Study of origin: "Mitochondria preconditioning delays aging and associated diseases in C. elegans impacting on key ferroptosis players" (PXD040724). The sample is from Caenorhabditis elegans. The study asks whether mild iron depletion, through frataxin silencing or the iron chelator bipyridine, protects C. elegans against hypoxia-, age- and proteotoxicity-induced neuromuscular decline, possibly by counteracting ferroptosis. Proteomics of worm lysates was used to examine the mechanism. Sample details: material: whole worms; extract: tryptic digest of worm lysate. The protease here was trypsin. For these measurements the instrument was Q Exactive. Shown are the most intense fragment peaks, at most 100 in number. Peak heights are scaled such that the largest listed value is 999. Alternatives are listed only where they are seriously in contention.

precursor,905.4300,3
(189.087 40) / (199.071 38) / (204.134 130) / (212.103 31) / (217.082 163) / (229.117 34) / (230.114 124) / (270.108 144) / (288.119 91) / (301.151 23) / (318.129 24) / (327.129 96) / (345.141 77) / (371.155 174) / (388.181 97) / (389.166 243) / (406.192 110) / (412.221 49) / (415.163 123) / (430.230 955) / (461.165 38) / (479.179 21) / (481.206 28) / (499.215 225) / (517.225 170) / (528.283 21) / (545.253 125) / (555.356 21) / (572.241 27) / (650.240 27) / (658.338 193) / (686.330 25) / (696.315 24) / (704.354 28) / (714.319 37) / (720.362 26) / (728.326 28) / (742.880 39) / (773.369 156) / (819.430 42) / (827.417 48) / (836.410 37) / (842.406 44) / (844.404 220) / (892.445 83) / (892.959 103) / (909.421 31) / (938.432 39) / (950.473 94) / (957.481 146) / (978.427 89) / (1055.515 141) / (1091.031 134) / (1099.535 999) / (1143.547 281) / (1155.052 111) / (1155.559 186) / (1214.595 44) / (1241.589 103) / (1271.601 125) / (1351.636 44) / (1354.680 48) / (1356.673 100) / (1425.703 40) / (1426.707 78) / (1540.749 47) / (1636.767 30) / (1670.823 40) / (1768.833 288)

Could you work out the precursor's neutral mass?
2713.268 Da, from (m/z − 1.00728) × 3.

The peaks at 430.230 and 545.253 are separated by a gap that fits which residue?
Difference 115.023, in line with aspartate (D) (residue mass 115.027).

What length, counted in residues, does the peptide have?
A total of 26 residues.

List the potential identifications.
ATDTQPAMDLGEKNVGELADLDPEGK - 99%

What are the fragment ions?
1099.535 y21++ | 430.230 y4 | 1143.547 y11 | 389.166 b4 | 499.215 b5-H2O | 844.404 y8 | 658.338 y6 | 1155.559 y22-NH3++ isotope | 371.155 b4-H2O | 517.225 b5 | 217.082 internal TD | 773.369 y7 | 957.481 y9 | 270.108 b3-H2O | 1091.031 y21-NH3++ | 204.134 y2 | 1271.601 y24++ | 545.253 y5 | 230.114 internal TQ | 415.163 internal PAMD | 1155.052 y22-NH3++ | 1356.673 y13 | 327.129 internal DTQ-H2O | 288.119 b3 | 345.141 internal DTQ | 412.221 y4-H2O | 1670.823 y16 | 189.087 internal TD-CO | 742.880 y14++ | 199.071 internal TD-H2O | 229.117 internal DL | 212.103 internal TQ-H2O | 728.326 b14-NH3++ | 318.129 internal TDT